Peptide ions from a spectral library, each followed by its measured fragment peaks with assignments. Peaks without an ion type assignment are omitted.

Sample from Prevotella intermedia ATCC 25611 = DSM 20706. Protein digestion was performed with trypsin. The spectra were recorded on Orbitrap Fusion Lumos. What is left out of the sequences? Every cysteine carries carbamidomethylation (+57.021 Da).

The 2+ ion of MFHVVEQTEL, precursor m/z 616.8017
86.096 [0.276] = L/I immonium
101.071 [0.114] = Q immonium
102.055 [0.528] = E immonium
104.052 [0.101] = M immonium
110.071 [0.201] = H immonium
120.080 [0.054] = F immonium
132.102 [0.468] = y1
203.102 [0.185] = int. TE-CO
209.139 [0.071] = int. HV-CO
213.087 [0.136] = int. TE-H2O
231.097 [0.407] = int. TE
237.134 [0.158] = int. HV
240.098 [0.096] = int. EQ-H2O
243.134 [0.875] = y2-H2O
251.121 [0.115] = a2
258.108 [0.065] = int. EQ
261.144 [0.077] = y2
285.134 [0.070] = int. FH
336.203 [0.090] = int. HVV
362.192 [0.056] = y3
372.183 [0.064] = b6++
384.203 [0.089] = int. FHV
398.164 [0.072] = b3-H2O
416.175 [1.000] = b3
436.211 [0.055] = b7++
465.245 [0.072] = int. HVVE
477.728 [0.142] = b8-H2O++
478.229 [0.148] = b8-H2O++ iso1
483.272 [0.064] = int. FHVV
487.247 [0.150] = a4
515.243 [0.841] = b4
586.317 [0.098] = a5
614.311 [0.572] = b5
715.359 [0.064] = a6
743.354 [0.495] = b6
871.412 [0.280] = b7
954.449 [0.247] = b8-H2O
955.450 [0.279] = b8-H2O iso1
972.459 [0.135] = b8
973.462 [0.146] = b8 iso1
Probability correct: 99%

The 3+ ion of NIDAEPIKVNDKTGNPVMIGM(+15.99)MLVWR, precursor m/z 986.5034
169.133 [0.131] = int. PV-CO
175.119 [0.142] = y1
187.071 [0.074] = int. DA
197.128 [0.184] = int. PV
200.139 [1.000] = a2
228.134 [0.510] = b2
244.129 [0.093] = int. DK
316.114 [0.149] = int. DAE
326.135 [0.105] = b3-NH3
328.169 [0.091] = int. PVM
339.239 [0.241] = int. PIK
343.161 [0.410] = b3
361.198 [0.108] = y2
414.198 [0.228] = b4
460.266 [0.077] = y3
543.241 [0.171] = b5
573.349 [0.073] = y4
667.376 [0.110] = int. PIKVND
674.849 [0.073] = y11++
704.391 [0.092] = y5
787.431 [0.076] = y6-CH4SO
805.415 [0.093] = b15++
844.450 [0.521] = y7-CH4SO
908.448 [0.376] = y7
957.533 [0.348] = y8-CH4SO
980.535 [0.101] = b9
1021.531 [0.297] = y8
1088.574 [0.646] = y9-CH4SO
1094.555 [0.089] = y19-NH3++
1152.573 [0.415] = y9
1176.141 [0.196] = y21-CH4SO++
1176.640 [0.383] = y21-CH4SO++ iso1
1187.642 [0.150] = y10-CH4SO
1208.134 [0.132] = y21++
1209.617 [0.113] = b11
1251.640 [0.092] = y10
1284.694 [0.721] = y11-CH4SO
1333.691 [0.093] = y24-CH4SO++
1348.690 [0.447] = y11
1365.684 [0.092] = y24++
1455.754 [0.192] = y13-CH4SO
1556.805 [0.111] = y14-CH4SO
1592.796 [0.108] = b15-NH3
1620.813 [0.076] = y14
Probability correct: 90%
Could also be: NIDAEPIKVNDKTGNPVMIGMM(+15.99)LVWR [5%]

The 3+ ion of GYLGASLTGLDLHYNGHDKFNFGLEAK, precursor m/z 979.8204
136.076 [0.284] = Y immonium
171.113 [0.121] = int. LG
193.097 [0.792] = a2
216.098 [0.090] = int. GAS
218.150 [0.186] = y2
221.092 [0.619] = b2
329.182 [0.209] = y3-H2O
334.176 [0.176] = b3
347.193 [0.143] = y3
387.187 [0.092] = int. TGLD
391.197 [0.169] = b4
434.240 [0.235] = a5
460.276 [0.083] = y4
462.236 [0.084] = b5
517.298 [0.269] = y5
549.267 [0.076] = b6
664.366 [0.232] = y6
778.408 [0.222] = y7
820.402 [0.184] = y14++
888.925 [0.275] = y15++
925.477 [0.168] = y8
945.466 [0.286] = y16++
945.968 [0.376] = y16++ iso1
1002.979 [0.209] = y17++
1053.572 [0.289] = y9
1059.522 [0.137] = y18++
1079.522 [0.078] = y19-NH3++
1088.032 [0.523] = y19++
1129.553 [0.158] = y20-H2O++
1138.556 [0.639] = y20++
1139.058 [1.000] = y20++ iso1
1168.596 [0.189] = y10
1186.590 [0.136] = y21-NH3++
1195.095 [0.257] = y21++
1229.600 [0.128] = y22-H2O++
1230.103 [0.258] = y22-NH3++
1238.613 [0.510] = y22++
1265.622 [0.139] = y23-NH3++
1274.131 [0.152] = y23++
1293.635 [0.106] = y24-H2O++
1294.134 [0.249] = y24-NH3++
1302.644 [0.563] = y24++
1362.677 [0.155] = y12
1476.716 [0.224] = y13
1639.781 [0.189] = y14
1776.846 [0.114] = y15
Probability correct: 99%

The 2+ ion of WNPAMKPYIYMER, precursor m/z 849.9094
136.075 [0.065] = Y immonium
141.102 [0.061] = int. PA-CO
159.091 [0.149] = W immonium
169.097 [0.195] = int. PA
175.118 [0.082] = y1
212.103 [0.052] = int. NP
260.142 [0.094] = int. MK
261.122 [0.024] = int. PY
283.140 [0.058] = int. NPA
284.103 [0.218] = b2-NH3
300.137 [0.125] = int. PAM
301.129 [0.105] = b2
374.206 [0.031] = int. PYI
414.181 [0.021] = int. NPAM
428.233 [0.095] = int. PAMK
441.224 [0.024] = a4
451.211 [0.019] = b4-H2O
452.193 [0.053] = b4-NH3
469.220 [0.041] = b4
537.272 [0.032] = int. PYIY
550.283 [0.038] = y8++
581.240 [0.019] = y4-NH3
583.233 [0.026] = b5-NH3
598.264 [0.045] = y4
651.323 [0.036] = y10++
699.848 [0.282] = y11++
711.351 [0.031] = y5
756.867 [0.040] = y12++
841.398 [0.058] = precursor-NH3++
874.409 [0.054] = y6
954.440 [0.030] = y7-NH3
971.464 [1.000] = y7
1082.536 [0.028] = y8-NH3
1099.559 [0.241] = y8
1230.597 [0.183] = y9
1301.635 [0.081] = y10
1381.663 [0.019] = y11-NH3
1398.688 [0.335] = y11
1524.701 [0.020] = b12
Probability correct: 99%